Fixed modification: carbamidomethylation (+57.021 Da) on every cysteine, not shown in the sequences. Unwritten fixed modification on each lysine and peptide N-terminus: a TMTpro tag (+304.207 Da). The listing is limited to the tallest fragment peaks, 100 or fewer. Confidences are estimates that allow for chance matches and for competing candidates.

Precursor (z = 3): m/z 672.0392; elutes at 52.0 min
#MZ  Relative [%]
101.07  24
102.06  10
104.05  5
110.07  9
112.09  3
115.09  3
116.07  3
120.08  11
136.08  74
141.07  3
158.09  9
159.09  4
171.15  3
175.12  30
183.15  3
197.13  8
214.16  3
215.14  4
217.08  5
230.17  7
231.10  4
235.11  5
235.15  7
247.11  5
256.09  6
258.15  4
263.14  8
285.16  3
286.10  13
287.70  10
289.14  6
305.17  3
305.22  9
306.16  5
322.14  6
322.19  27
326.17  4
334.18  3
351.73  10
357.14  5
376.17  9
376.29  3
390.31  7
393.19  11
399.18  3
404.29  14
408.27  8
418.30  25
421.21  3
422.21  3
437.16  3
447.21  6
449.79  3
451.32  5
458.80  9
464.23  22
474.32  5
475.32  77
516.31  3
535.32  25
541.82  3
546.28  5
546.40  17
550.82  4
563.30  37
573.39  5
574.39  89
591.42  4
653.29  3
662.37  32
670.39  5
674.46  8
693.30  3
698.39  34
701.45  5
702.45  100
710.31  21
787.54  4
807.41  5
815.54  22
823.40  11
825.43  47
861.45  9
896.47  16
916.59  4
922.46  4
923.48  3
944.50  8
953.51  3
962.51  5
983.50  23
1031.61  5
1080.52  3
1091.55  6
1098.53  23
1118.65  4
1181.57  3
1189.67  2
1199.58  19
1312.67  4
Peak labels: y1 +R at 175.12, y2 +M at 306.16, y3 +S at 393.19, y4 +A at 464.23, y5 +V at 563.30, y6 +V at 662.37, y7 +Y at 825.43, y8 +A at 896.47, y9 +S at 983.50, y10 +D at 1098.53, y11 +T at 1199.58, y12 +L at 1312.67, b1 +I at 418.30, b2 +G at 475.32, b3 +V at 574.39, b4 +Q at 702.45, b5 +L at 815.54, b6 +T at 916.59, b7 +D at 1031.61, b8 +S at 1118.65, b9 +A at 1189.67, y1-NH3 at 158.09, y2-NH3 at 289.14, y3-NH3 at 376.17, y4-NH3 at 447.21, y5-NH3 at 546.28, y10-H2O at 1080.52, y11-H2O at 1181.57, a1 at 390.31, a3 at 546.40, a4 at 674.46, a5 at 787.54, internal-LT-H2O at 197.13, internal-LT at 215.14, internal-TD at 217.08, internal-AY at 235.11, internal-YV-CO at 235.15, internal-VAS at 258.15, internal-YV at 263.14, internal-SAY at 322.14, internal-AYV at 334.18, internal-SAYV at 421.21, Q immonium at 101.07, M immonium at 104.05, R-NH3 immonium at 112.09, Y immonium at 136.08, cleaved tag at 305.22
Top candidate: IGVQLTDSAYVVASMR
Chance of being right: 99%
Formula: C82[13C]7H149N21[15N]2O27S; Monoisotopic mass: 2013.0890 Da; Explained intensity: 69%; Backbone bonds with an ion: 15 of 15; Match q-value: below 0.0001; Protein's organism: Mus musculus; Measured neutral mass: 2013.096 Da; Order not fixed by the main ion series: none

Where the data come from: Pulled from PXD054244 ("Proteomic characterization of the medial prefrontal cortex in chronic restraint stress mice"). Organism of origin: Mus musculus. Sample conditions: material: medial prefrontal cortex. Enzyme used for proteolysis: trypsin. The peptides were measured on Orbitrap Fusion Lumos.